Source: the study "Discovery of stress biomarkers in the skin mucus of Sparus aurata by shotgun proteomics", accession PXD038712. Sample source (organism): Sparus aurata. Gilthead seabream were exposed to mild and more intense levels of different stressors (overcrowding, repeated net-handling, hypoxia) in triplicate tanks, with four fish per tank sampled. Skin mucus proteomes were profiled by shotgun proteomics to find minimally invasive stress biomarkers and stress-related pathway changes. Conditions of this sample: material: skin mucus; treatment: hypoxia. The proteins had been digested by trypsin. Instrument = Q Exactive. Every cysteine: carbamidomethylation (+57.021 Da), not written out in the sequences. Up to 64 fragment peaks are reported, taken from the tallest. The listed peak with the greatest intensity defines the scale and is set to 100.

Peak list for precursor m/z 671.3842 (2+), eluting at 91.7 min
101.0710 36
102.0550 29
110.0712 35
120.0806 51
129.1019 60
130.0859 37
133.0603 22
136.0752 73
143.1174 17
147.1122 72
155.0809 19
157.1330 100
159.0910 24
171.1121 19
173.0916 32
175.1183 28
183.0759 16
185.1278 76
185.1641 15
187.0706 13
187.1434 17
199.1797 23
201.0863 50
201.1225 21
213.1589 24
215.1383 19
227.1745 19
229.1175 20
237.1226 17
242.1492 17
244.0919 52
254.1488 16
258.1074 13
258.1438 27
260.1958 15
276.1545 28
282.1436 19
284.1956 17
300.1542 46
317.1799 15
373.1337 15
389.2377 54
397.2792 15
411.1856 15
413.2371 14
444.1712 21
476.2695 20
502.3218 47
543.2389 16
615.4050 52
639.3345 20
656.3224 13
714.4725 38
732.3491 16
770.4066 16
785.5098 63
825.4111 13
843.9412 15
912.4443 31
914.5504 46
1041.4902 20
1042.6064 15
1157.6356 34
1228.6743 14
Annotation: [(101.0710, "immonium Q"), (102.0550, "immonium E"), (129.1019, "y1-H2O"), (130.0859, "y1-NH3"), (143.1174, "AV-CO internal"), (147.1122, "y1"), (157.1330, "a2"), (171.1121, "AV internal"), (185.1278, "b2"), (185.1641, "VI-CO internal"), (187.0706, "AD internal"), (199.1797, "II-CO internal"), (213.1589, "VI internal"), (227.1745, "II internal"), (244.0919, "DQ internal"), (258.1074, "QE internal"), (258.1438, "y2-H2O"), (276.1545, "y2"), (282.1436, "b3-H2O"), (284.1956, "AVI internal"), (300.1542, "b3"), (373.1337, "DQE internal"), (389.2377, "y3"), (397.2792, "AVII internal"), (411.1856, "b4-NH3"), (413.2371, "EAVI internal"), (444.1712, "ADQE internal"), (502.3218, "y4"), (615.4050, "y5"), (714.4725, "y6"), (785.5098, "y7"), (914.5504, "y8"), (1042.6064, "y9"), (1157.6356, "y10"), (1228.6743, "y11")]
Ranked matches: {"LADQEAVIILEK": 0.99}
Formula: C60H104N14O20; Calculated mass: 1340.7551 Da; Precursor error: -1.0 ppm; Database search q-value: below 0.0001; Protein match: m7GpppX diphosphatase (DCPS, A0A671Y491); Residues: 70-81; Species: Sparus aurata; Neutral mass: 1340.754 Da
Likely co-fragmented peptide: EAVESWYSEIK (2+), giving b2 201.0863, y2 260.1958, y4 476.2695, y5 639.3345, y6 825.4111, y7 912.4443, y8 1041.4902